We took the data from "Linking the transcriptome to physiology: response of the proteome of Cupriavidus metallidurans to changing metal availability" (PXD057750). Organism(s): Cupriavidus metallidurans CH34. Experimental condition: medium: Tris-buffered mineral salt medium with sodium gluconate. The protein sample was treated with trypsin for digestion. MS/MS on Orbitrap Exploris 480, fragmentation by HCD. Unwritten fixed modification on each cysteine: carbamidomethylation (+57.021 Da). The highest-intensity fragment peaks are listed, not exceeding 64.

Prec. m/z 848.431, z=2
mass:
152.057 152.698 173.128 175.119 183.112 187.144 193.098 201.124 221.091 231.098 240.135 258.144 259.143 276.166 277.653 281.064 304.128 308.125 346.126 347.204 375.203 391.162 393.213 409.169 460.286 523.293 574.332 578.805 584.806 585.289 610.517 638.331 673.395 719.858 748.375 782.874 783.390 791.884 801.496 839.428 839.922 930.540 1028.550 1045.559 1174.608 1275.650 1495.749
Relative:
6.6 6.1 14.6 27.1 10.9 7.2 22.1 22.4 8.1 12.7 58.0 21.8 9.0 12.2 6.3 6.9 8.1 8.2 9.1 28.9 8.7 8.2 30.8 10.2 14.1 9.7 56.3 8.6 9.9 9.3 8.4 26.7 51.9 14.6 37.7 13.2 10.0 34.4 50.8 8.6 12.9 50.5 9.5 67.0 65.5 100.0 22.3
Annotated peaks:
175.119,y(1)+ +R
276.166,y(2)+ +T
347.204,y(3)+ +A
460.286,y(4)+ +I
574.332,y(5)+ +N
673.395,y(6)+ +V
801.496,y(7)+ +K
930.540,y(8)+ +E
1045.559,y(9)+ +D
523.293,y(9)++
1174.608,y(10)+ +E
1275.650,y(11)+ +T
638.331,y(11)++
719.858,y(12)++ +Y
1495.749,y(13)+ +G
748.375,y(13)++
791.884,y(14)++ +S
201.124,b(2)+ +LS
258.144,b(3)+ +G
259.143,y(2)-NH3+
1028.550,y(9)-NH3+
578.805,y(10)-H2O++
782.874,y(14)-H2O++
183.112,b(2)-H2O+
240.135,b(3)-H2O+
173.128,a(2)+
839.428,prec-H2O++
839.922,prec-NH3++
193.098,int(GY-CO)
221.091,int(GY)
231.098,int(TE)
308.125,int(SGY)
346.126,int(TED)
409.169,int(SGYT)
Rank 1: LSGYTEDEKVNIATR
Conf.: very high
Elemental formula: C72H118N20O27
Theoretical neutral mass: 1694.8475 Da
Backbone bonds with an ion: 14 of 14
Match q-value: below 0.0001
Source protein: Lon protease (lon, Q1LM64)
Neutral mass: 1694.847 Da
Residues whose order the peaks leave open: none